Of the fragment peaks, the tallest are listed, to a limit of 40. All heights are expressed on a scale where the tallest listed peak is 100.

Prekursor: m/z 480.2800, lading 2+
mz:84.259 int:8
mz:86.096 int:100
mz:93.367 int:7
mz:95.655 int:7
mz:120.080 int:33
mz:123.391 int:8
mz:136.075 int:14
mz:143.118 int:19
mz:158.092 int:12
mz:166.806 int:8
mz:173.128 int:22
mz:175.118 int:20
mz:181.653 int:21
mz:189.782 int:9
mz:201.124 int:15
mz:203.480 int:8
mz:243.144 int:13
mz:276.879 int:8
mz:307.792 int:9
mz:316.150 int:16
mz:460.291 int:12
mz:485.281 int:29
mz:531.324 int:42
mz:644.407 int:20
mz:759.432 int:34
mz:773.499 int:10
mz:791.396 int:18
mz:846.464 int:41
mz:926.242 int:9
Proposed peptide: ISDIATALR
Confidence: 0.99
Other possibilities: none
Modified residues: none
Chemical formula: C41H74N12O14
Precursor error: +0.7 ppm
Explained intensity: 58%
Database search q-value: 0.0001
Observed mass: 958.545 Da
Explained peaks:
mz,ion
86.10,Imm-L/I
158.09,y1-NH3
173.13,a2
175.12,y1
201.12,b2
316.15,b3
460.29,y4
531.32,y5
644.41,y6
759.43,y7
846.46,y8

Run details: Sample species: Arabidopsis thaliana. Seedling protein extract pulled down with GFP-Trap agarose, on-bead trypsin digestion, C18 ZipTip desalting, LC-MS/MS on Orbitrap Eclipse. Sample details: material: seedlings; time: 1 week old; genotype: wild type; treatment: GFP-Trap pull-down; extract: GFP-Trap immunoprecipitate, on-bead digest. Protein digestion was performed with trypsin. Instrument: Orbitrap Eclipse, HCD.